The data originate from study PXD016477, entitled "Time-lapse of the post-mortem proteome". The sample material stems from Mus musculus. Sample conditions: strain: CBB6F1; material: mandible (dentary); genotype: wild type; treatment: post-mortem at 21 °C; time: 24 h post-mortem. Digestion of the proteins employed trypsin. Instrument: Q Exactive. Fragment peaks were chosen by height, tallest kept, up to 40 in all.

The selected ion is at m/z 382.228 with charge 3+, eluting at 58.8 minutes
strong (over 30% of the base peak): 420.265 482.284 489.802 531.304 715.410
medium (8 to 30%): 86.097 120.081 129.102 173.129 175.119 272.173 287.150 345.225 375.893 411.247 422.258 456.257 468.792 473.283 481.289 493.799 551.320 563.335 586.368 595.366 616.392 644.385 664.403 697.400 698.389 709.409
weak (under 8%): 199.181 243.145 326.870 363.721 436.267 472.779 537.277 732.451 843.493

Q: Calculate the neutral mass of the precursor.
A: Take the m/z, subtract 1.00728, multiply what remains by 3, and you get 1143.662 Da.

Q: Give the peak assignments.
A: imm L/I (86.097), a2 (173.129), y1 (175.119), y3 (345.225), y7++ (422.258), y4-NH3 (456.257), y8++ (472.779), y4 (473.283), y5 (586.368), y6-H2O (697.400), y6-NH3 (698.389), y6 (715.410)

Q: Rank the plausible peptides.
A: SLTKELQGLR, probability 0.99

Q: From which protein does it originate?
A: EMILIN-1 (Emilin1, Q99K41), residues 189 to 198.

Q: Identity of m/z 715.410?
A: m/z 715.410 is labelled y6, which refers to the last 6 residues (ELQGLR), charge 1+.

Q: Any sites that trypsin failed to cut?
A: 1 missed: after K4.